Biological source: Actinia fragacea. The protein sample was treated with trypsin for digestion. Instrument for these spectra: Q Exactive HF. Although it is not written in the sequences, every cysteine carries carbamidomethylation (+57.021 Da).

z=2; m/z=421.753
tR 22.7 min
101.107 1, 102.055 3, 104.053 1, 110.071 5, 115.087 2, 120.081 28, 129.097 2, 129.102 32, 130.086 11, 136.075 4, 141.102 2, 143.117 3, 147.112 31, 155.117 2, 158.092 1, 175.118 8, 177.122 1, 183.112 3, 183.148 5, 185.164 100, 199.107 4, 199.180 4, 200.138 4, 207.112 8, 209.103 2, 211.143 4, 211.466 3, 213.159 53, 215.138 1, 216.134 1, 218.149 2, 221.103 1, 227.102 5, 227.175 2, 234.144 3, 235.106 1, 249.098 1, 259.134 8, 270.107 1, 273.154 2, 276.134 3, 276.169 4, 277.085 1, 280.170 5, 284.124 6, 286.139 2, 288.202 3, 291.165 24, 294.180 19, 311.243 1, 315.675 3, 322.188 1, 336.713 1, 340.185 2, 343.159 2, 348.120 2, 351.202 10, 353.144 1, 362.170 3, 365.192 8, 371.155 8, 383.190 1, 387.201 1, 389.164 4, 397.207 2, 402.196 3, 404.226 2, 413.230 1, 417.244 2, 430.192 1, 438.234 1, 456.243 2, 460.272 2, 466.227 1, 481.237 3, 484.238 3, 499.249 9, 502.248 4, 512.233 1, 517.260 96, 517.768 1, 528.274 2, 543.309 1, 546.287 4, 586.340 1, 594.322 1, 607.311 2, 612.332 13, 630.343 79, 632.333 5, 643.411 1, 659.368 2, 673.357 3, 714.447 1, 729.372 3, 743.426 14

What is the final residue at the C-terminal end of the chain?
Lysine [K].

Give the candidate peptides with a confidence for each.
VILPEGSK
Estimated probability: 98%

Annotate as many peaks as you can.
101.107 -> immonium K, 102.055 -> immonium E, 129.102 -> y1-H2O, 130.086 -> y1-NH3, 147.112 -> y1, 183.148 -> int LP-CO, 185.164 -> a2, 199.107 -> int PE-CO, 199.180 -> int IL-CO, 211.143 -> int LP, 213.159 -> b2, 216.134 -> y2-H2O, 227.102 -> int PE, 227.175 -> int IL, 234.144 -> y2, 259.134 -> y5++, 273.154 -> y3-H2O, 284.124 -> int PEG, 291.165 -> y3, 315.675 -> y6++, 340.185 -> int LPE, 371.155 -> int PEGS, 397.207 -> int LPEG, 402.196 -> y4-H2O, 499.249 -> y5-H2O, 517.260 -> y5, 612.332 -> y6-H2O, 630.343 -> y6, 743.426 -> y7

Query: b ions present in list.
b2.

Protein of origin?
Dolichyl-diphosphooligosaccharide--protein glycosyltransferase subunit 1 (LOC116290634, A0A6P8HEY9, Actinia tenebrosa), residues 368 to 375.